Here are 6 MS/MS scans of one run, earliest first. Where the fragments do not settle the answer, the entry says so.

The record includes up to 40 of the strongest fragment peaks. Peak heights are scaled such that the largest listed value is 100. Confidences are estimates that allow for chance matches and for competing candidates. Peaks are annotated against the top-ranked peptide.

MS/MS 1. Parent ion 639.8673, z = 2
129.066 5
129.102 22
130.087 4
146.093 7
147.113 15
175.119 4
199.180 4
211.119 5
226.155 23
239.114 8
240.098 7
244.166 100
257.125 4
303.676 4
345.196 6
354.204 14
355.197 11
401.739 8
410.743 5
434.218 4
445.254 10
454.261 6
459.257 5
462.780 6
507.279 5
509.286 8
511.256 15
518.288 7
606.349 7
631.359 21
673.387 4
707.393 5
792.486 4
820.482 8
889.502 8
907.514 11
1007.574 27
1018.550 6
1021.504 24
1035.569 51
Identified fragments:
129.102	y1-H2O
130.087	y1-NH3
147.113	y1
226.155	y2-H2O
244.166	y2
303.676	b5++
345.196	b6-H2O++
354.204	b6++
355.197	y3-NH3
401.739	b7-H2O++
410.743	b7++
445.254	b8-H2O++
454.261	b8++
459.257	y4
507.279	b4
509.286	b9-H2O++
518.288	b9++
606.349	b5
631.359	parent-NH3++
673.387	y6
707.393	b6
792.486	a7
820.482	b7
889.502	b8-H2O
907.514	b8
1007.574	a9
1018.550	b9-NH3
1035.569	b9
Peptide call: RVNHVTLSQPK
Estimated confidence: 0.99

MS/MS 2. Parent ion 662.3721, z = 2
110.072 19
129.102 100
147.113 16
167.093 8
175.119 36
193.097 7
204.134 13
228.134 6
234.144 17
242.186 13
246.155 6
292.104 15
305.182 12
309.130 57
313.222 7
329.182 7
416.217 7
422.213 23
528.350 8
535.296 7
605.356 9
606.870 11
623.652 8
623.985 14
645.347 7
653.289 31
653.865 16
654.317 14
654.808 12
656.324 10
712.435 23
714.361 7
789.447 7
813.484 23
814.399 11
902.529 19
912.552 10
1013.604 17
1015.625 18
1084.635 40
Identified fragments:
110.072	Imm-H
129.102	y1-H2O
147.113	y1
234.144	y2
292.104	b2-NH3
305.182	y3
309.130	b2
422.213	b3
535.296	b4
605.356	y10++
653.865	parent-NH3++
789.447	y7
902.529	y8
Peptide call: NH(+57.02)IIKDQLASK
Estimated confidence: 0.65
Also possible: (+57.02)-NHIIKDQLASK (0.05)
Too few site-determining ions to place the modification firmly.

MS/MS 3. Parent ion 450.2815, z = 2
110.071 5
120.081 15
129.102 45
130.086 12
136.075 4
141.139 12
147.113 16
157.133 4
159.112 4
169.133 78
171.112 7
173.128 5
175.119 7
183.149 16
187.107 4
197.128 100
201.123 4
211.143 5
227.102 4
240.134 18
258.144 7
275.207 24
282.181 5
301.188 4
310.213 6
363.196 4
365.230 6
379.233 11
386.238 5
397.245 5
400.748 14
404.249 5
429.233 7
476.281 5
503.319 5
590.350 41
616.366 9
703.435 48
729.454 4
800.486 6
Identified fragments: nothing assigned
Peptide call: no confident match

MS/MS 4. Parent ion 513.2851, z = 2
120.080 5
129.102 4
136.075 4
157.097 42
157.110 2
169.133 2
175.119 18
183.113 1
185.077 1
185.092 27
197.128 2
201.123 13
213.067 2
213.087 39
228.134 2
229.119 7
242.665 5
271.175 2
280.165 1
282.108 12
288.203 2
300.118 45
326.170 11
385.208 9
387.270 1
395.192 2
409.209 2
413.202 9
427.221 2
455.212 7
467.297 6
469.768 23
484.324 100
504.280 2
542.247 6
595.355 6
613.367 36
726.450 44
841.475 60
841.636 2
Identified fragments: nothing assigned
Peptide call: no peptide assigned

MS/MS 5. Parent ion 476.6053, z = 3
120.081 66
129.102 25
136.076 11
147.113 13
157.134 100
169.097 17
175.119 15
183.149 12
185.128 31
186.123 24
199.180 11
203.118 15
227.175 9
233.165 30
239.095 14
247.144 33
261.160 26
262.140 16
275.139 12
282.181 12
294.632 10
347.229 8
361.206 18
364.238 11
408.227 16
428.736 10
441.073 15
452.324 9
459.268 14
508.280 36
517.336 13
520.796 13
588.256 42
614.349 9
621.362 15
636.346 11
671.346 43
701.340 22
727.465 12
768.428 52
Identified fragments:
129.102	y1-H2O
147.113	y1
294.632	b4++
347.229	y3
364.238	y7++
517.336	y5
588.256	b4
701.340	b5
727.465	y7
Peptide call: (+57.02)-C(+57.02)RVDLPLAVLSK
Estimated confidence: 0.30

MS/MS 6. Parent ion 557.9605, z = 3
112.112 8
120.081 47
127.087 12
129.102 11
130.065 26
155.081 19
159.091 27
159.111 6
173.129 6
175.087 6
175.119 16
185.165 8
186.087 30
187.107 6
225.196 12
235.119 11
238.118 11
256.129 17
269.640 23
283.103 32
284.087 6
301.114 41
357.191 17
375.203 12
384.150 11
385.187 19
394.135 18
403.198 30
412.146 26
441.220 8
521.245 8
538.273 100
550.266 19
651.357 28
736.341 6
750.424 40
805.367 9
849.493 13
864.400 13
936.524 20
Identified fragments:
120.081	Imm-F
127.087	a2
155.081	b2
159.091	Imm-W
159.111	SV-CO internal
175.119	y1
187.107	SV internal
235.119	PH internal
238.118	b3-H2O
256.129	b3
269.640	y4++
375.203	a4
385.187	b4-H2O
403.198	b4
441.220	y3
521.245	y4-NH3
538.273	y4
550.266	b5
651.357	y5
736.341	b6
750.424	y6
805.367	b7-H2O
849.493	y7
936.524	y8
Peptide call: (+26.02)-AGTFFWSVVIPHER
Estimated confidence: 0.90

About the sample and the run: The sample originates from Homo sapiens. The study asks which proteins glioblastoma cells secrete under hypoxia in a PERK-dependent way. Conditioned serum-free media from LN308 cells were collected after 72 h under hypoxia or normoxia, with or without the PERK inhibitor GSK2606414, and analysed by label-free shotgun proteomics. Sample conditions: strain: LN308 glioblastoma cell line; material: conditioned medium (secretome); medium: serum-free DMEM; extract: ethanol-precipitated proteins, tryptic digest. The protease here was trypsin. Fragmentation was carried out by HCD, with Q Exactive as the instrument.